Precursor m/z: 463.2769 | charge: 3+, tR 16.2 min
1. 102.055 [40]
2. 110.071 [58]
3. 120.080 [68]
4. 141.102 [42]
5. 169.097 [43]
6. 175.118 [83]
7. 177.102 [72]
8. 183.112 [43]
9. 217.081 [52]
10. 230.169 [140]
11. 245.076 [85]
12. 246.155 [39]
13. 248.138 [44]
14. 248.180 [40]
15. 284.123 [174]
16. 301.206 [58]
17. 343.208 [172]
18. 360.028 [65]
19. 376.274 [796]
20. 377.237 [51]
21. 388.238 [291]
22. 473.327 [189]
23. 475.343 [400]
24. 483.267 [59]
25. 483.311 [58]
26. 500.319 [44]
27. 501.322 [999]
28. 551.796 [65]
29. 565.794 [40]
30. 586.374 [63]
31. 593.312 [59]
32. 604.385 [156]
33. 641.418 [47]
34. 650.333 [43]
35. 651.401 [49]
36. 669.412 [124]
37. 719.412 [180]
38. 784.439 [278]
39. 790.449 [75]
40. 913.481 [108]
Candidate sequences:
1. (tmt)-ASLPADEVK(tmt) - 99%
PTMs: a TMT 6/10/11-plex tag on the N-terminus and a TMT 6/10/11-plex tag on K9; Precursor error: -2.6 ppm; Explained intensity: 81%; Cleavages seen: 8 of 8; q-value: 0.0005; Protein match: CRAL-TRIO domain-containing protein (CTHT_0016350, G0S286); Neutral mass: 1386.809 Da; Order taken from the database: none
Identified fragments:
102.06 immonium E
141.10 int PA-CO
169.10 int PA
217.08 int DE-CO
230.17 intact tag
245.08 int DE
284.12 int PAD
301.21 b1+
376.27 y1+
388.24 b2+
473.33 a3+
475.34 y2+
483.31 b3-H2O+
501.32 b3+
586.37 y3-H2O+
604.39 y3+
641.42 a5+
651.40 b5-H2O+
669.41 b5+
719.41 y4+
784.44 b6+
790.45 y5+
913.48 b7+

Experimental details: The sample material stems from Thermochaetoides thermophila. Experimental condition: strain: CGMCC 3.17990; material: mycelium; medium: CCM medium; time: 3 days growth; temperature: 30, 50 and 55 °C mixed in one TMT set; fraction: 11. The digest was prepared with trypsin. Peptides were fragmented with HCD and the spectra were recorded on Q Exactive Plus.